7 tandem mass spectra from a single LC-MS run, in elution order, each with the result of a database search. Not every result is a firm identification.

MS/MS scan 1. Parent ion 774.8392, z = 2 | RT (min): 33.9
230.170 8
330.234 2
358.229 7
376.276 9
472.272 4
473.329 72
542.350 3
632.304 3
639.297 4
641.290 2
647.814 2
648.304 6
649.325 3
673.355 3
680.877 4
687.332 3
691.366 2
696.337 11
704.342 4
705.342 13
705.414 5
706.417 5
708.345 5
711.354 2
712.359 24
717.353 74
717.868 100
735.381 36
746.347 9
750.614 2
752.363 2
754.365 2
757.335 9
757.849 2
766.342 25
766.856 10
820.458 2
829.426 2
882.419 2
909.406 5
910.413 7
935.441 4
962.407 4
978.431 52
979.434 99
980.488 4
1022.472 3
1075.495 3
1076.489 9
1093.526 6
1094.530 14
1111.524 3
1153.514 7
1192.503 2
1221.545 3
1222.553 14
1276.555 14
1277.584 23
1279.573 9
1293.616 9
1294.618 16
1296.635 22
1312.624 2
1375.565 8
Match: (tmt)-S(ph)MSGVHTYSDR (25%); (tmt)-SMSGVHTYS(ph)DR (15%); (tmt)-SMSGVHT(ph)YSDR (15%); (tmt)-SMS(ph)GVHTYSDR (5%); something else (40%)
Precursor neutral mass: 1547.664 Da
Assigned peaks (best match):
230.170 8 intact tag
330.234 2 ?
358.229 7 ?
376.276 9 ?
472.272 4 ?
473.329 72 ?
542.350 3 ?
632.304 3 ?
639.297 4 ?
641.290 2 y5
647.814 2 ?
648.304 6 ?
649.325 3 ?
673.355 3 b5-H3PO4
680.877 4 ?
687.332 3 ?
691.366 2 ?
696.337 11 ?
704.342 4 ?
705.342 13 ?
705.414 5 ?
706.417 5 ?
708.345 5 ?
711.354 2 ?
712.359 24 ?
717.353 74 ?
717.868 100 ?
735.381 36 ?
746.347 9 ?
750.614 2 ?
752.363 2 ?
754.365 2 ?
757.335 9 ?
757.849 2 ?
766.342 25 ?
766.856 10 ?
820.458 2 ?
829.426 2 ?
882.419 2 ?
909.406 5 ?
910.413 7 ?
935.441 4 ?
962.407 4 ?
978.431 52 ?
979.434 99 ?
980.488 4 ?
1022.472 3 ?
1075.495 3 ?
1076.489 9 ?
1093.526 6 ?
1094.530 14 ?
1111.524 3 ?
1153.514 7 ?
1192.503 2 ?
1221.545 3 ?
1222.553 14 ?
1276.555 14 ?
1277.584 23 ?
1279.573 9 ?
1293.616 9 ?
1294.618 16 ?
1296.635 22 ?
1312.624 2 ?
1375.565 8 ?

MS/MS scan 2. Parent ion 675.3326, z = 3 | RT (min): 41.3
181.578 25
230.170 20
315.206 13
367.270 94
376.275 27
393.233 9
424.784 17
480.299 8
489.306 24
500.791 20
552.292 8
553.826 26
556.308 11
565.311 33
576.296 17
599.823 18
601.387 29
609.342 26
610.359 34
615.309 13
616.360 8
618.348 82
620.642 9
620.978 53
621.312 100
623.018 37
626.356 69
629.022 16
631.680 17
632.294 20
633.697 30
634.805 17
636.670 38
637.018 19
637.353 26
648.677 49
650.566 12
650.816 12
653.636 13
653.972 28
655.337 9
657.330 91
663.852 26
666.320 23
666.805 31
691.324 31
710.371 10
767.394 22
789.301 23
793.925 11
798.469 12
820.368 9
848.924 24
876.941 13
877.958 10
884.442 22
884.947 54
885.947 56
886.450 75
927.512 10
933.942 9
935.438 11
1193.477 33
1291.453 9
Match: (tmt)-YNS(ph)DEEEDK(tmt)K(tmt) (99%)
Modifications: a TMT 6/10/11-plex tag on the N-terminus, phosphorylation on S3, a TMT 6/10/11-plex tag on K9 and a TMT 6/10/11-plex tag on K10; Calculated monoisotopic mass: 2022.9756 Da; Mass error: +0.2 ppm; Backbone bonds with an ion: 7 of 9; From protein: Pre-mRNA-splicing factor CWC26, putative (PF3D7_1246600, Q8I4W6); Precursor neutral mass: 2022.976 Da
Assigned peaks:
181.578 25 ?
230.170 20 intact tag
315.206 13 ?
367.270 94 y2 2+
376.275 27 y1
393.233 9 b1
424.784 17 y3 2+
480.299 8 y4-H2O 2+
489.306 24 y4 2+
500.791 20 ?
552.292 8 ?
553.826 26 y5 2+
556.308 11 ?
565.311 33 ?
576.296 17 b3-H3PO4
599.823 18 ?
601.387 29 ?
609.342 26 y6-H2O 2+
610.359 34 ?
615.309 13 ?
616.360 8 ?
618.348 82 y6 2+
620.642 9 ?
620.978 53 ?
621.312 100 ?
623.018 37 ?
626.356 69 ?
629.022 16 ?
631.680 17 ?
632.294 20 ?
633.697 30 ?
634.805 17 ?
636.670 38 ?
637.018 19 ?
637.353 26 ?
648.677 49 ?
650.566 12 ?
650.816 12 ?
653.636 13 ?
653.972 28 ?
655.337 9 ?
657.330 91 ?
663.852 26 ?
666.320 23 ?
666.805 31 ?
691.324 31 b4-H3PO4
710.371 10 y8-H3PO4 2+
767.394 22 y9-H3PO4 2+
789.301 23 b4
793.925 11 ?
798.469 12 ?
820.368 9 b5-H3PO4
848.924 24 ?
876.941 13 ?
877.958 10 ?
884.442 22 ?
884.947 54 ?
885.947 56 ?
886.450 75 ?
927.512 10 ?
933.942 9 ?
935.438 11 ?
1193.477 33 b8-H3PO4
1291.453 9 b8

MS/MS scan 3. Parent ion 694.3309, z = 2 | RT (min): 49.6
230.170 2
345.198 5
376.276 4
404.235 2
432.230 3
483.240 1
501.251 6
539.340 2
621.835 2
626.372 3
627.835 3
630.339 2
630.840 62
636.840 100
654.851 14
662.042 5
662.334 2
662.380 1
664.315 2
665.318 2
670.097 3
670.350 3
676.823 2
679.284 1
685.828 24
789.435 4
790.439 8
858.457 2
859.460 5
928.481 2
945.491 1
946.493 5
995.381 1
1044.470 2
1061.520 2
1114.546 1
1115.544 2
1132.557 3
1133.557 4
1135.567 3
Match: (tmt)-DSS(ph)YSYK(tmt) (98%)
Modifications: a TMT 6/10/11-plex tag on the N-terminus, phosphorylation on S3 and a TMT 6/10/11-plex tag on K7; Calculated monoisotopic mass: 1386.6474 Da; Mass error: -0.1 ppm; Backbone bonds with an ion: 6 of 6; From protein: Uncharacterized protein (PF3D7_0923400, Q8I2S2); Precursor neutral mass: 1386.647 Da
Assigned peaks:
230.170 2 intact tag
345.198 5 b1
376.276 4 y1
404.235 2 a2
432.230 3 b2
483.240 1 ?
501.251 6 b3-H3PO4
539.340 2 y2
621.835 2 ?
626.372 3 y3
627.835 3 ?
630.339 2 ?
630.840 62 ?
636.840 100 ?
654.851 14 ?
662.042 5 ?
662.334 2 ?
662.380 1 ?
664.315 2 b4-H3PO4
665.318 2 ?
670.097 3 ?
670.350 3 ?
676.823 2 ?
679.284 1 ?
685.828 24 ?
789.435 4 y4
790.439 8 ?
858.457 2 y5-H3PO4
859.460 5 ?
928.481 2 ?
945.491 1 y6-H3PO4
946.493 5 ?
995.381 1 ?
1044.470 2 ?
1061.520 2 ?
1114.546 1 ?
1115.544 2 ?
1132.557 3 ?
1133.557 4 ?
1135.567 3 ?

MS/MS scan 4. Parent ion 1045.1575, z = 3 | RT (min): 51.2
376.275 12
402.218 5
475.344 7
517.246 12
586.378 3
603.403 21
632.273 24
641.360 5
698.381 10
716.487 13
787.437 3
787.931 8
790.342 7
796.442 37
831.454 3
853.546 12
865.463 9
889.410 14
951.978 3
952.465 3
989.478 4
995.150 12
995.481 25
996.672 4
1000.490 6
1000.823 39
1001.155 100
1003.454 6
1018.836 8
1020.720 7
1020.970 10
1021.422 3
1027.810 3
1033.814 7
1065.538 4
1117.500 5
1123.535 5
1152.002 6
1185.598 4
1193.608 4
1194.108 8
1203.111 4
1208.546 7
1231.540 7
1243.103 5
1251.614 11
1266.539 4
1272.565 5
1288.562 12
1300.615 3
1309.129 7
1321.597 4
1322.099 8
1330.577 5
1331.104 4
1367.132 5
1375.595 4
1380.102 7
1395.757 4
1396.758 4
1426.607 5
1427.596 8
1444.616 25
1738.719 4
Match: (tmt)-GDDDSAVNNNGSS(ph)PVNNQGEHIQVK(tmt) (98%)
Modifications: a TMT 6/10/11-plex tag on the N-terminus, phosphorylation on S13 and a TMT 6/10/11-plex tag on K25; Calculated monoisotopic mass: 3132.4515 Da; Mass error: -0.3 ppm; Backbone bonds with an ion: 18 of 24; From protein: Small ubiquitin-related modifier (PF3D7_0505800, Q8I444); Precursor neutral mass: 3132.451 Da
Assigned peaks:
376.275 12 y1
402.218 5 b2
475.344 7 y2
517.246 12 b3
586.378 3 y3-NH3
603.403 21 y3
632.273 24 b4
641.360 5 y9 2+
698.381 10 y10 2+
716.487 13 y4
787.437 3 y12-H2O 2+
787.931 8 y12-NH3 2+
790.342 7 b6
796.442 37 y12 2+
831.454 3 ?
853.546 12 y5
865.463 9 ?
889.410 14 b7
951.978 3 ?
952.465 3 ?
989.478 4 ?
995.150 12 ?
995.481 25 ?
996.672 4 ?
1000.490 6 ?
1000.823 39 ?
1001.155 100 ?
1003.454 6 b8
1018.836 8 ?
1020.720 7 ?
1020.970 10 ?
1021.422 3 ?
1027.810 3 ?
1033.814 7 ?
1065.538 4 ?
1117.500 5 b9
1123.535 5 ?
1152.002 6 ?
1185.598 4 ?
1193.608 4 ?
1194.108 8 ?
1203.111 4 ?
1208.546 7 ?
1231.540 7 b10
1243.103 5 ?
1251.614 11 ?
1266.539 4 ?
1272.565 5 ?
1288.562 12 b11
1300.615 3 ?
1309.129 7 ?
1321.597 4 ?
1322.099 8 ?
1330.577 5 ?
1331.104 4 ?
1367.132 5 ?
1375.595 4 b12
1380.102 7 ?
1395.757 4 y10
1396.758 4 y10 M+1
1426.607 5 ?
1427.596 8 ?
1444.616 25 b13-H3PO4
1738.719 4 b15

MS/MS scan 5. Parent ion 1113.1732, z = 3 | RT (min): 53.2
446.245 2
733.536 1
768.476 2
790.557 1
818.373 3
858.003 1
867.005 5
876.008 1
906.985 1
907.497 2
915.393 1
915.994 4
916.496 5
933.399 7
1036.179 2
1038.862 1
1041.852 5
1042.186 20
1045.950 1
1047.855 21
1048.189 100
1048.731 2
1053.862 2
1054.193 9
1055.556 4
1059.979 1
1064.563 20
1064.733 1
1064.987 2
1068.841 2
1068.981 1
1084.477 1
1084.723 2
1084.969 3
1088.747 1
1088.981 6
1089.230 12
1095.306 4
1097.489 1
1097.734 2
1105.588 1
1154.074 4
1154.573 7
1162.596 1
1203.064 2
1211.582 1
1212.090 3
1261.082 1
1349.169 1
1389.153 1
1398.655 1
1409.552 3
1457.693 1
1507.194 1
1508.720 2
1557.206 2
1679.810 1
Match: (tmt)-TDEQDDS(ph)YEDS(ph)EK(tmt)EEEGK(tmt)K(tmt) (90%)
Modifications: a TMT 6/10/11-plex tag on the N-terminus, phosphorylation on S7, phosphorylation on S11, a TMT 6/10/11-plex tag on K13, a TMT 6/10/11-plex tag on K18 and a TMT 6/10/11-plex tag on K19; Calculated monoisotopic mass: 3336.4983 Da; Mass error: -0.2 ppm; Backbone bonds with an ion: 6 of 18; From protein: Rho GTPase-activating protein, putative (PF3D7_1007200, Q8IJX0); Precursor neutral mass: 3336.498 Da
Assigned peaks:
446.245 2 b2
733.536 1 y2
768.476 2 ?
790.557 1 y3
818.373 3 b5
858.003 1 ?
867.005 5 y9-H3PO4 2+
876.008 1 ?
906.985 1 y9-H2O 2+
907.497 2 ?
915.393 1 b6-H2O
915.994 4 y9 2+
916.496 5 y9 2+ M+1
933.399 7 b6
1036.179 2 ?
1038.862 1 ?
1041.852 5 ?
1042.186 20 ?
1045.950 1 ?
1047.855 21 ?
1048.189 100 ?
1048.731 2 ?
1053.862 2 ?
1054.193 9 ?
1055.556 4 ?
1059.979 1 ?
1064.563 20 ?
1064.733 1 ?
1064.987 2 ?
1068.841 2 ?
1068.981 1 ?
1084.477 1 ?
1084.723 2 ?
1084.969 3 ?
1088.747 1 ?
1088.981 6 ?
1089.230 12 ?
1095.306 4 ?
1097.489 1 ?
1097.734 2 ?
1105.588 1 ?
1154.074 4 y13-H3PO4 2+
1154.573 7 y13-H3PO4 2+ M+1
1162.596 1 ?
1203.064 2 y13 2+
1211.582 1 y14-H3PO4 2+
1212.090 3 y14-H3PO4 2+ M+1
1261.082 1 ?
1349.169 1 ?
1389.153 1 ?
1398.655 1 ?
1409.552 3 b10-H3PO4
1457.693 1 ?
1507.194 1 ?
1508.720 2 ?
1557.206 2 ?
1679.810 1 ?

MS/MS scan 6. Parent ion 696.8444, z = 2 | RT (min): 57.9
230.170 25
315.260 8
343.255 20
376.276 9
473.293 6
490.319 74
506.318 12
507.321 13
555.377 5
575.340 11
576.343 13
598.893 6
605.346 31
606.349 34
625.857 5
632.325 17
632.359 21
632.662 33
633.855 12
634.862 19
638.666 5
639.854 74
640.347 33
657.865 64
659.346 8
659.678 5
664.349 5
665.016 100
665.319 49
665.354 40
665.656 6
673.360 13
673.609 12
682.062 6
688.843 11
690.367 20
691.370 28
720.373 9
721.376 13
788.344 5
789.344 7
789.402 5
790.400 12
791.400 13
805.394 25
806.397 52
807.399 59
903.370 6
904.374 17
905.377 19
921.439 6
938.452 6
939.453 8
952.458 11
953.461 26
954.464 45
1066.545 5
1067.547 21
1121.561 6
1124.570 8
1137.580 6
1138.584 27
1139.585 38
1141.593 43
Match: (tmt)-LYS(ph)DDNK(tmt) (99%)
Modifications: a TMT 6/10/11-plex tag on the N-terminus, phosphorylation on S3 and a TMT 6/10/11-plex tag on K7; Calculated monoisotopic mass: 1391.6740 Da; Mass error: +0.2 ppm; Backbone bonds with an ion: 6 of 6; From protein: LisH domain-containing protein, putative (PF3D7_1303400, Q8IET1); Precursor neutral mass: 1391.674 Da
Assigned peaks:
230.170 25 intact tag
315.260 8 a1
343.255 20 b1
376.276 9 y1
473.293 6 y2-NH3
490.319 74 y2
506.318 12 b2
507.321 13 ?
555.377 5 ?
575.340 11 b3-H3PO4
576.343 13 ?
598.893 6 ?
605.346 31 y3
606.349 34 ?
625.857 5 ?
632.325 17 ?
632.359 21 ?
632.662 33 ?
633.855 12 ?
634.862 19 ?
638.666 5 ?
639.854 74 ?
640.347 33 ?
657.865 64 ?
659.346 8 ?
659.678 5 ?
664.349 5 ?
665.016 100 ?
665.319 49 ?
665.354 40 ?
665.656 6 ?
673.360 13 ?
673.609 12 ?
682.062 6 ?
688.843 11 ?
690.367 20 b4-H3PO4
691.370 28 ?
720.373 9 y4
721.376 13 ?
788.344 5 b4
789.344 7 ?
789.402 5 y5-H3PO4
790.400 12 ?
791.400 13 ?
805.394 25 b5-H3PO4
806.397 52 ?
807.399 59 ?
903.370 6 b5
904.374 17 ?
905.377 19 ?
921.439 6 ?
938.452 6 ?
939.453 8 ?
952.458 11 y6-H3PO4
953.461 26 ?
954.464 45 ?
1066.545 5 ?
1067.547 21 ?
1121.561 6 ?
1124.570 8 ?
1137.580 6 ?
1138.584 27 ?
1139.585 38 ?
1141.593 43 ?

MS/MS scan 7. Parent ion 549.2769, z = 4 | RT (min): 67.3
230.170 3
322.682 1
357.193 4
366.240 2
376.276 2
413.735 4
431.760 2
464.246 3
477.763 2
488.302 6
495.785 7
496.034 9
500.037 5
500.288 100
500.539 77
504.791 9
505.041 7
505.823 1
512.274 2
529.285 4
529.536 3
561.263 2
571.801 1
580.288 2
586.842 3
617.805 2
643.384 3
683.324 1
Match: (tmt)-ERES(ph)IQS(ph)IMAQRK(tmt) (90%)
Modifications: a TMT 6/10/11-plex tag on the N-terminus, phosphorylation on S4, phosphorylation on S7 and a TMT 6/10/11-plex tag on K13; Calculated monoisotopic mass: 2193.0784 Da; Mass error: +0.0 ppm; Backbone bonds with an ion: 6 of 12; From protein: Zinc finger protein, putative (PF3D7_0420000, Q8I1N9); Precursor neutral mass: 2193.078 Da
Assigned peaks:
230.170 3 intact tag
322.682 1 b3 2+
357.193 4 b4-H3PO4 2+
366.240 2 y4 2+
376.276 2 y1
413.735 4 b5-H3PO4 2+
431.760 2 y5 2+
464.246 3 ?
477.763 2 b6-H3PO4 2+
488.302 6 y6 2+
495.785 7 ?
496.034 9 ?
500.037 5 ?
500.288 100 ?
500.539 77 ?
504.791 9 ?
505.041 7 ?
505.823 1 ?
512.274 2 ?
529.285 4 ?
529.536 3 ?
561.263 2 b7-H3PO4 2+
571.801 1 y7 2+
580.288 2 ?
586.842 3 y8-H3PO4 2+
617.805 2 b8-H3PO4 2+
643.384 3 y9-H3PO4 2+
683.324 1 b9-H3PO4 2+

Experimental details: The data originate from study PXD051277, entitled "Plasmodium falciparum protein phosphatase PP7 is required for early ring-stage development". Sample from Plasmodium falciparum 3D7. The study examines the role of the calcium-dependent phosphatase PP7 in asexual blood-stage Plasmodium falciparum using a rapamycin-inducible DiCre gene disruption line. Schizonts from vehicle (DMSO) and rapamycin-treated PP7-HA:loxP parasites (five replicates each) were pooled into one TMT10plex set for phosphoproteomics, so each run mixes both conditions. Recorded for this sample: strain: 3D7 DiCre PP7-HA:loxP; material: schizonts (saponin-lysed parasite pellet); medium: RPMI 1640 with Albumax II in human erythrocytes; extract: SMOAC phosphopeptide enrichment, basic reversed-phase fractionation; tmt channels: vehicle (DMSO) vs rapamycin-induced PP7 disruption, 5 each; fraction: fraction 4. Peptides were generated by digestion with trypsin. For these measurements the instrument was Orbitrap Eclipse and fragmentation was done by CID.